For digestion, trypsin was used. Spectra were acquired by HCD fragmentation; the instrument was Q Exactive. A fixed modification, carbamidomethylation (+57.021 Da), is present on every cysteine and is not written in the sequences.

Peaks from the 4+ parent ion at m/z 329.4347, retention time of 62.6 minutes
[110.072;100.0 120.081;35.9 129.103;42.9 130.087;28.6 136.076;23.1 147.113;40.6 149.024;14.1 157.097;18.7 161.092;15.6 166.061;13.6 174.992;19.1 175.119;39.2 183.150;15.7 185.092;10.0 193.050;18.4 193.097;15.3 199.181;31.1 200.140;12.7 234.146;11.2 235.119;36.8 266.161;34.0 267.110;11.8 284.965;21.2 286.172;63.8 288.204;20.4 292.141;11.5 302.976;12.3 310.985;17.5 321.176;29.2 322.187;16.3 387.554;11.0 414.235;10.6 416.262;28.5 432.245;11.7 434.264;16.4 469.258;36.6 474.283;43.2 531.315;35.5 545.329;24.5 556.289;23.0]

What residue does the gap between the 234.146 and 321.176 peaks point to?
gap=87.030; residue=serine (S); residue mass=87.032

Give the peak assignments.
[(147.113, "y1"), (234.146, "y2"), (321.176, "y3"), (161.092, "y3^2"), (434.264, "y4"), (531.315, "y5"), (266.161, "y5^2"), (387.554, "y10^3"), (292.141, "b3"), (129.103, "y1-H2O"), (130.087, "y1-NH3"), (110.072, "imm. H")]

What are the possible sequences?
GPHLLEHPLSSK (99%)